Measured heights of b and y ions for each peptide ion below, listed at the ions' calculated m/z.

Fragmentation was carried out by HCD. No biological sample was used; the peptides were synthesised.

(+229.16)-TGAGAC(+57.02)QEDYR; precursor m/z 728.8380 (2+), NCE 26
- 175.119 ... 5 = y1
- 331.218 ... 5 = b1
- 338.182 ... 100 = y2
- 388.239 ... 1 = b2
- 453.209 ... 4 = y3
- 459.276 ... 3 = b3
- 516.298 ... 2 = b4
- 587.335 ... 3 = b5
- 710.310 ... 1 = y5
- 747.366 ... 3 = b6
- 875.424 ... 2 = b7
- 998.400 ... 4 = y8
- 1004.467 ... 6 = b8
- 1119.494 ... 86 = b9
- 1126.458 ... 6 = y10
- 1282.557 ... 4 = b10

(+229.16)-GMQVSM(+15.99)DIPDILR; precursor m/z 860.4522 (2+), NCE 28
- 175.119 ... 25 = y1
- 287.192 ... 5 = b1
- 288.203 ... 4 = y2
- 401.287 ... 69 = y3
- 418.232 ... 11 = b2
- 516.314 ... 2 = y4
- 546.291 ... 15 = b3
- 613.367 ... 17 = y5
- 645.359 ... 16 = b4
- 726.451 ... 100 = y6
- 732.391 ... 4 = b5
- 841.478 ... 5 = y7
- 879.427 ... 1 = b6
- 988.513 ... 1 = y8
- 994.453 ... 39 = b7
- 1075.545 ... 5 = y9
- 1107.538 ... 12 = b8
- 1174.614 ... 2 = y10
- 1302.672 ... 2 = y11
- 1319.617 ... 10 = b10
- 1545.785 ... 2 = b12

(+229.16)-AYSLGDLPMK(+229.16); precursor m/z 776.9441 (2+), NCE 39
- 301.207 ... 63 = b1
- 376.276 ... 51 = y1
- 464.271 ... 36 = b2
- 507.316 ... 10 = y2
- 551.303 ... 39 = b3
- 604.369 ... 99 = y3
- 664.387 ... 15 = b4
- 717.453 ... 55 = y4
- 721.408 ... 8 = b5
- 832.480 ... 5 = y5
- 836.435 ... 100 = b6
- 889.501 ... 17 = y6
- 949.519 ... 25 = b7
- 1002.586 ... 7 = y7
- 1046.572 ... 2 = b8
- 1089.618 ... 8 = y8
- 1177.612 ... 3 = b9
- 1252.681 ... 7 = y9

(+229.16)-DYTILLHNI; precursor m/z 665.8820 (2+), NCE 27
- 246.145 ... 9 = y2
- 383.204 ... 48 = y3
- 496.288 ... 9 = y4
- 543.313 ... 78 = b7 2+
- 600.335 ... 100 = b8 2+
- 722.392 ... 17 = b4
- 835.476 ... 35 = b5
- 948.560 ... 65 = b6

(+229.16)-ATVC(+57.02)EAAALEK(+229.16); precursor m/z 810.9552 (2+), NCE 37
- 301.207 ... 75 = b1
- 376.276 ... 100 = y1
- 402.255 ... 98 = b2
- 501.323 ... 57 = b3
- 505.318 ... 59 = y2
- 618.402 ... 54 = y3
- 661.354 ... 38 = b4
- 689.440 ... 57 = y4
- 760.477 ... 45 = y5
- 790.397 ... 73 = b5
- 831.514 ... 44 = y6
- 861.434 ... 74 = b6
- 932.471 ... 84 = b7
- 960.556 ... 23 = y7
- 1003.508 ... 76 = b8
- 1116.592 ... 32 = b9
- 1120.587 ... 47 = y8
- 1219.655 ... 18 = y9
- 1245.635 ... 23 = b10
- 1320.703 ... 23 = y10

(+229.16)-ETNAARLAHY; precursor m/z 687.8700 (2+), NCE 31
- 319.140 ... 25 = y2
- 359.213 ... 17 = b1
- 436.743 ... 8 = b6 2+
- 528.804 ... 8 = b8 2+
- 574.303 ... 8 = b3
- 597.333 ... 100 = b9 2+
- 645.341 ... 8 = b4
- 1016.527 ... 25 = y9
- 1056.600 ... 8 = b8